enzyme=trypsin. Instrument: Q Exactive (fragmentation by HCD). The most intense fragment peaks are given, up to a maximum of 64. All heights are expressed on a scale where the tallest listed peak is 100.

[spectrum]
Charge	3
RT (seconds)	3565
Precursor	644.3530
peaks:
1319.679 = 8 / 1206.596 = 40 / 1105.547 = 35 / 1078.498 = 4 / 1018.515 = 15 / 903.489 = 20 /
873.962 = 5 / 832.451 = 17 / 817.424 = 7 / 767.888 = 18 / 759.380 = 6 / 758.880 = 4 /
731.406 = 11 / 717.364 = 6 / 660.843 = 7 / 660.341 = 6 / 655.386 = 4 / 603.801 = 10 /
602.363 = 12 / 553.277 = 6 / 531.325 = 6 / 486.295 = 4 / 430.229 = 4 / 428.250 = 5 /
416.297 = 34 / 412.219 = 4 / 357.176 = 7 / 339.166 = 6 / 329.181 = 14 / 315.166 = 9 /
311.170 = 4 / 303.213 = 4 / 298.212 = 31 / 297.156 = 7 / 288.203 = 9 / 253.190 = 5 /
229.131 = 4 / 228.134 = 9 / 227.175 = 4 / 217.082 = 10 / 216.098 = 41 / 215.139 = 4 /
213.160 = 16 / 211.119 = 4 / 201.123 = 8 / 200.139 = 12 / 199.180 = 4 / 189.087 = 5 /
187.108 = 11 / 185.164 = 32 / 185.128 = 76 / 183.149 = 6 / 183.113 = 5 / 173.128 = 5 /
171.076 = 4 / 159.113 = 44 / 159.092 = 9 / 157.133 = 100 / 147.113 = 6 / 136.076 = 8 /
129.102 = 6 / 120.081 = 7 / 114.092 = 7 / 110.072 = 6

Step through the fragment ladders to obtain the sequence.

Since the precursor at m/z 644.3530 has charge 3+, its neutral mass is 1930.037 Da.

From a start of water plus a proton (19.018), the y ions read from the C-terminal end:
y1 147.113: +128.095 = K
y2 303.213: +156.100 = R
y3 416.297: +113.084 = L/I
y4 531.325: +115.028 = D
y5 602.363: +71.038 = A
y6 731.406: +129.043 = E
y7 832.451: +101.045 = T
y8 903.489: +71.038 = A
y9 1018.515: +115.026 = D
y10 1105.547: +87.032 = S
y11 1206.596: +101.049 = T
y12 1319.679: +113.083 = L/I
Spacing between the final y ion and MH+: 611.37 = residues left unassigned

b series from the N-terminal end, starting value H+ (1.007):
b2 185.128: +184.121 = tentatively A + L/I, order unknown
b3 298.212: +113.084 = L/I

Across the two ladders, b 298.212 to the complement of y 1319.679: 314.16 = tentatively K + W, order unknown

Putting the steps together: <184.121>L<314.16>LTSDATEADLRK. This is not a full sequence. L stands for leucine or isoleucine, which have the same mass.

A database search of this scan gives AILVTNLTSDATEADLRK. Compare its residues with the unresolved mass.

184.121 = AI (calculated 184.121)
314.16 = VTN (calculated 314.159)
Calculated mass 1930.037 Da; observed 1930.037 Da.

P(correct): 0.99
Peak identities:
* 147.113 = y1
* 303.213 = y2
* 416.297 = y3
* 531.325 = y4
* 602.363 = y5
* 731.406 = y6
* 832.451 = y7
* 903.489 = y8
* 1018.515 = y9
* 1105.547 = y10
* 553.277 = y10 2+
* 1206.596 = y11
* 603.801 = y11 2+
* 1319.679 = y12
* 660.341 = y12 2+
* 717.364 = y13 2+
* 767.888 = y14 2+
* 817.424 = y15 2+
* 873.962 = y16 2+
* 185.128 = b2
* 298.212 = b3
* 129.102 = y1-H2O
* 200.139 = y3-NH3 2+
* 758.880 = y14-H2O 2+
* 759.380 = y14-NH3 2+
* 157.133 = a2
* 171.076 = int. TS-H2O
* 173.128 = int. VT-CO
* 183.113 = int. VT-H2O
* 185.164 = int. LV-CO
* 189.087 = int. TS
* 199.180 = int. IL-CO
* 201.123 = int. VT
* 213.160 = int. LV
* 215.139 = int. LT
* 216.098 = int. TN
* 227.175 = int. IL
* 228.134 = int. NL
* 297.156 = int. VTN-H2O
* 311.170 = int. TNL-H2O
* 315.166 = int. VTN
* 329.181 = int. TNL
* 428.250 = int. LVTN
* 430.229 = int. TNLT
* 660.843 = y12 2+ M+1